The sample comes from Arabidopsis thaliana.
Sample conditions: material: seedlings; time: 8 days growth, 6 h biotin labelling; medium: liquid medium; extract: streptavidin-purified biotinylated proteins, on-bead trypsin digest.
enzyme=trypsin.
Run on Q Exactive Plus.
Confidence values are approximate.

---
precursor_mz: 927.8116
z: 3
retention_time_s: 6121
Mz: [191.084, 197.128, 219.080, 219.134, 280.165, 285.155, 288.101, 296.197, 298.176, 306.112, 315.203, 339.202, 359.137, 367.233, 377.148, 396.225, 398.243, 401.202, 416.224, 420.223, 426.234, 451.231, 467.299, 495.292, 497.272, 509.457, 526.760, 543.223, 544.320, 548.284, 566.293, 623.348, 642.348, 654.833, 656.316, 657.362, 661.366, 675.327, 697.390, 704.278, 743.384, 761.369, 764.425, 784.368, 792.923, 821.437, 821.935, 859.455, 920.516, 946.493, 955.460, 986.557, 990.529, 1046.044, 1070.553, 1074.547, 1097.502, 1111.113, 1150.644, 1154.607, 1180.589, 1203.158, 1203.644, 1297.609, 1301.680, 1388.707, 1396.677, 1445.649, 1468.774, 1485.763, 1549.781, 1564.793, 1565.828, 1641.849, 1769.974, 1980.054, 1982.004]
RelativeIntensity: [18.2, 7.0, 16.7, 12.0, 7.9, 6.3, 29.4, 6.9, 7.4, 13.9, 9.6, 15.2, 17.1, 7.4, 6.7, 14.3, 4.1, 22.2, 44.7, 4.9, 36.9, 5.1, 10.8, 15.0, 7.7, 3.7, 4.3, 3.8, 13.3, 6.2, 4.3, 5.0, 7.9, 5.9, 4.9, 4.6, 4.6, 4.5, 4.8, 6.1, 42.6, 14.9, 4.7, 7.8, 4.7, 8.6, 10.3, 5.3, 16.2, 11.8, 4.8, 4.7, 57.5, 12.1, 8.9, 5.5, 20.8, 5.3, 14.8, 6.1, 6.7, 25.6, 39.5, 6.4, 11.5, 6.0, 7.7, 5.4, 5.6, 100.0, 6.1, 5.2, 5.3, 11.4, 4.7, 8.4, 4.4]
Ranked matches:
  SMSAPSLQPLQGVPSGGLQSSEVKPSGR (99%)
PTMs: none | Precursor mass error: +0.1 ppm | Bond coverage: 16 of 27 | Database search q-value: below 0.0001 | Neutral mass: 2780.413 Da | Residues whose order the peaks leave open: S1-M2, L7-Q8, P9-Q11, G16-L18, S21-V23, P25-R28
Annotation:
| m/z | ion |
|---|---|
| 416.224 | y4 |
| 544.320 | y5 |
| 859.455 | y8 |
| 946.493 | y9 |
| 1074.547 | y10 |
| 1301.680 | y13 |
| 1388.707 | y14 |
| 1485.763 | y15 |
| 743.384 | y15²⁺ |
| 792.923 | y16²⁺ |
| 1641.849 | y17 |
| 821.437 | y17²⁺ |
| 1980.054 | y20 |
| 990.529 | y20²⁺ |
| 1111.113 | y22²⁺ |
| 1154.607 | y23²⁺ |
| 1203.158 | y24²⁺ |
| 219.080 | b2 |
| 306.112 | b3 |
| 377.148 | b4 |
| 642.348 | y13-H2O²⁺ |
| 1046.044 | y21-NH3²⁺ |
| 288.101 | b3-H2O |
| 359.137 | b4-H2O |
| 543.223 | b6-H2O |
| 656.316 | b7-H2O |
| 784.368 | b8-H2O |
| 191.084 | a2 |
| 197.128 | internal VP |
| 280.165 | internal PSL-H2O |
| 285.155 | internal QGV |
| 298.176 | internal PSL |
| 339.202 | internal LQP |
| 396.225 | internal PLQG |
| 426.234 | internal PSLQ |
| 495.292 | internal PLQGV |
| 821.935 | y17²⁺ M+1 |